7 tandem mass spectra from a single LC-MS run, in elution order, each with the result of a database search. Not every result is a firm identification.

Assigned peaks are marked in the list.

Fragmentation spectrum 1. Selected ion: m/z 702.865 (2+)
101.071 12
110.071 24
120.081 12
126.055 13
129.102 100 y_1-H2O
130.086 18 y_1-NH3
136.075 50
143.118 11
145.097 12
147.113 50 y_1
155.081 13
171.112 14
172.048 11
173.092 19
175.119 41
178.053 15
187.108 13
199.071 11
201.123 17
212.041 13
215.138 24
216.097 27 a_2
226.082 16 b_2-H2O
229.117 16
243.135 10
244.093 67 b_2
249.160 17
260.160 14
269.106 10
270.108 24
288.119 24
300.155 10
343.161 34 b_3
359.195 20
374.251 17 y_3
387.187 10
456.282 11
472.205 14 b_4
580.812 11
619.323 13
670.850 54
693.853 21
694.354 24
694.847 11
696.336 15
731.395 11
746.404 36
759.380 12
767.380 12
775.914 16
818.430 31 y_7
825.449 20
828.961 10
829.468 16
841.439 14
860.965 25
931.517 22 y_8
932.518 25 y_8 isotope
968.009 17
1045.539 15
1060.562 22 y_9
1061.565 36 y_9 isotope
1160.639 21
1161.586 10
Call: NEVELSLEDARK as its M+2 isotope
Reliability: secure

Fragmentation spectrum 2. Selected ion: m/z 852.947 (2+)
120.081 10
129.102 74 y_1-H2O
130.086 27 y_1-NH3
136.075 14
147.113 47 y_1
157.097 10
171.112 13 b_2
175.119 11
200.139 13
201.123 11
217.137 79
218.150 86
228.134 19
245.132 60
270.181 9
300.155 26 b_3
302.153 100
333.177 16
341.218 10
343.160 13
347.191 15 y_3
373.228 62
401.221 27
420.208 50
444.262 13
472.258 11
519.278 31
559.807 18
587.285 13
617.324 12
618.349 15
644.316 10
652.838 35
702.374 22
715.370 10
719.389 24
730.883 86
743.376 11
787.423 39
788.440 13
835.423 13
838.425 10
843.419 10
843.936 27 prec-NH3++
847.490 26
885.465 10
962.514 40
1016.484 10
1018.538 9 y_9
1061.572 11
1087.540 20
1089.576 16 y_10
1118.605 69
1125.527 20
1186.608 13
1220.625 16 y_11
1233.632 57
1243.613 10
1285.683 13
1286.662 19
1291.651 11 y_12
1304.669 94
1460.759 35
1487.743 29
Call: LGELAMADKESIVAEK as its M+1 isotope
Reliability: favoured
Competing matches: LGELAMADKESIVEAK as its M+1 isotope (outside chance)

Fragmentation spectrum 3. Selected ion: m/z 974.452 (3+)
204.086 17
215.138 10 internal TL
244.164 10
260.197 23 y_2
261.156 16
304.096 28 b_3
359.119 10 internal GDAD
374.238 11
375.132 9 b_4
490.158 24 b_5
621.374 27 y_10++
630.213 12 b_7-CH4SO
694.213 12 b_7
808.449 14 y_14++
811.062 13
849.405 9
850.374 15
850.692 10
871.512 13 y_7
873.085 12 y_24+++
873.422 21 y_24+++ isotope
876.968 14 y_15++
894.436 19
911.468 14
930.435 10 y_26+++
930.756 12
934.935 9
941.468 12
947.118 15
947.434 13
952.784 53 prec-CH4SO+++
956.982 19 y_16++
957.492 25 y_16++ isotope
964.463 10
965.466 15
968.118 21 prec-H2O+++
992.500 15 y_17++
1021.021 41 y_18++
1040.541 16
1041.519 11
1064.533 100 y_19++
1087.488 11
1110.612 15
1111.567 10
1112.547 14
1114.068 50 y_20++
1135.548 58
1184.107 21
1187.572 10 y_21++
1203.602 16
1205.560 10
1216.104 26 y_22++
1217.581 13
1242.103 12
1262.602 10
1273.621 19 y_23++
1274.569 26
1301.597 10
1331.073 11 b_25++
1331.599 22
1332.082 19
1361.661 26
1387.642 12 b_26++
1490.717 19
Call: MGDADGM(ox)VSGAC(cam)HSTADTLRPC(cam)LQILK as its M+1 isotope
Reliability: secure

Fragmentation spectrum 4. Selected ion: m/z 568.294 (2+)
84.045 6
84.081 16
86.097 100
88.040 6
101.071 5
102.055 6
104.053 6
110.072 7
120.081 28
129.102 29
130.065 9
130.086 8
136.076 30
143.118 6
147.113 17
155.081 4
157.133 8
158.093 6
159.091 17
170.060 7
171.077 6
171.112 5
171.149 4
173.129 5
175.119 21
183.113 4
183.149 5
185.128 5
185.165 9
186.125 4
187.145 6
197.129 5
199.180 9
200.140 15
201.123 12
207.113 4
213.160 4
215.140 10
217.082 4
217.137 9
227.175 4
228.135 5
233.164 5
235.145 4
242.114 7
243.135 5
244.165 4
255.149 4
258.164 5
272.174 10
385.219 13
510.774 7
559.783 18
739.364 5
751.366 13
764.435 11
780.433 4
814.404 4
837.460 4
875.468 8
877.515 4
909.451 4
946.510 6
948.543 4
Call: no confident match

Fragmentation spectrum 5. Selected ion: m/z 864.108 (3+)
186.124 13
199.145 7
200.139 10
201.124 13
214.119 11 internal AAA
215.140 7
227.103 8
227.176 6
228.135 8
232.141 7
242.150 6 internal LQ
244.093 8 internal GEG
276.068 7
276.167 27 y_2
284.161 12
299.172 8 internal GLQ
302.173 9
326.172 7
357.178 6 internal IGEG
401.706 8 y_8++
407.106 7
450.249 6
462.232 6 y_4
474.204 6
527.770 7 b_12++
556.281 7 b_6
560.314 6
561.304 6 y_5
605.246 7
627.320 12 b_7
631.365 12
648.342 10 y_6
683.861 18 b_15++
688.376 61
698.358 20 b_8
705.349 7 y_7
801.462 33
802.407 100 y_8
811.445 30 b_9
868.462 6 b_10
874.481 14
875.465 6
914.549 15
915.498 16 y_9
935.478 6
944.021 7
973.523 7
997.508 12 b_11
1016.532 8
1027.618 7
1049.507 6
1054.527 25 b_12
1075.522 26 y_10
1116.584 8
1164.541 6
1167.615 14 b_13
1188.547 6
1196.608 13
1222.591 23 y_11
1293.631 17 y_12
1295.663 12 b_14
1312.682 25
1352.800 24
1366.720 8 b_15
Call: RAADAAAAIGEGLQAFC(cam)IPGSVADTR as its M+2 isotope
Reliability: secure

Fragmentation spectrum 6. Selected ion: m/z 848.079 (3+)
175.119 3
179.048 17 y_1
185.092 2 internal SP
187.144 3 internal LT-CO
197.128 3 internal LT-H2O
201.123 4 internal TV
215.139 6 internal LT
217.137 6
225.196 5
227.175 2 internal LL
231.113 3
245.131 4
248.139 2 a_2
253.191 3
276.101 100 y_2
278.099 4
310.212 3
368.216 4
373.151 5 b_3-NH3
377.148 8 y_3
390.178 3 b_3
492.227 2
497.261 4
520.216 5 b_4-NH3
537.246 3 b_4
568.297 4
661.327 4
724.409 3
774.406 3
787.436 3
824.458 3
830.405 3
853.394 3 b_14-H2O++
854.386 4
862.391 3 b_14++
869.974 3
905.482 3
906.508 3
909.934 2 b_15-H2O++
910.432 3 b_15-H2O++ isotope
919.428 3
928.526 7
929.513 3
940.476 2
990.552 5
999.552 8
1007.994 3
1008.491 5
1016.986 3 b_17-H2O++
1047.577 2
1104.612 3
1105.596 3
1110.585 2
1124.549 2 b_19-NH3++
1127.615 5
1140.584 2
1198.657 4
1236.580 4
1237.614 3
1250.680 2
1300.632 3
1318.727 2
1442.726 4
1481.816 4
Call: QFNFC(cam)SPETVREEVLLTLTPC(cam) as its M+2 isotope
Reliability: probable

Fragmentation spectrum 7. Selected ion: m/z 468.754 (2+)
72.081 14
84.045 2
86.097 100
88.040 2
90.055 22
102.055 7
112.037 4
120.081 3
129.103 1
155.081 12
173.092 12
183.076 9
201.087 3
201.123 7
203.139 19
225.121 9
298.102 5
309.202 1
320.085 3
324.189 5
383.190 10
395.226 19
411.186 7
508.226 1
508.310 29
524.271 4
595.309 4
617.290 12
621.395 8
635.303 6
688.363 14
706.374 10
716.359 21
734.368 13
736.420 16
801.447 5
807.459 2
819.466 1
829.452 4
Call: none found

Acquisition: Enzyme used for proteolysis: trypsin.